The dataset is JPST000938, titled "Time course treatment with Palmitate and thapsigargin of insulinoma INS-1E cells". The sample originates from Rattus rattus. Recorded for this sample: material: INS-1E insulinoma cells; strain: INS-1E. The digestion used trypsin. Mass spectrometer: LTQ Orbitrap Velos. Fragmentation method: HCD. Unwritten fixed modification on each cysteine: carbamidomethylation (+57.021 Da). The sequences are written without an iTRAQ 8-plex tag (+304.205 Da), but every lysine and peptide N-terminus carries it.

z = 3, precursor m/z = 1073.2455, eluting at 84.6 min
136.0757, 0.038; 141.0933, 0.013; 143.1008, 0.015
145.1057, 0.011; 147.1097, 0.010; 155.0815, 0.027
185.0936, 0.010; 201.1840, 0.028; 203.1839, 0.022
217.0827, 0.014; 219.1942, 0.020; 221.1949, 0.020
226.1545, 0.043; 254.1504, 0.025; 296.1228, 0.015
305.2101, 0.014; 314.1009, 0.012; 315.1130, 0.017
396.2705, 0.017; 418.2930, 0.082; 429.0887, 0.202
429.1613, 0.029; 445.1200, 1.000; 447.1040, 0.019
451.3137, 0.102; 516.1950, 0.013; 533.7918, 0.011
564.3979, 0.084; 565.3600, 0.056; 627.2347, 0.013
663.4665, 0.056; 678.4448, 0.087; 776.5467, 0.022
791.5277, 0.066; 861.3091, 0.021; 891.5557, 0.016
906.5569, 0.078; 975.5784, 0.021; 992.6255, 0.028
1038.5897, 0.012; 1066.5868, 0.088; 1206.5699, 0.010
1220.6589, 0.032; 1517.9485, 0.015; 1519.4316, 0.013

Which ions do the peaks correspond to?
451.3137 y1+
564.3979 y2+
663.4665 y3+
776.5467 y4+
992.6255 y6+
418.2930 b1+
565.3600 b2+
678.4448 b3+
791.5277 b4+
906.5569 b5+
1066.5868 b6+
1220.6589 b8+
1038.5897 a6+
254.1504 internal PGV
315.1130 internal CPG
429.1613 internal PSED
516.1950 internal PSEDS
136.0757 Y immonium
305.2101 whole tag

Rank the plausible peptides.
- IFLIDCPGVVYPSEDSETDIVLK (0.99)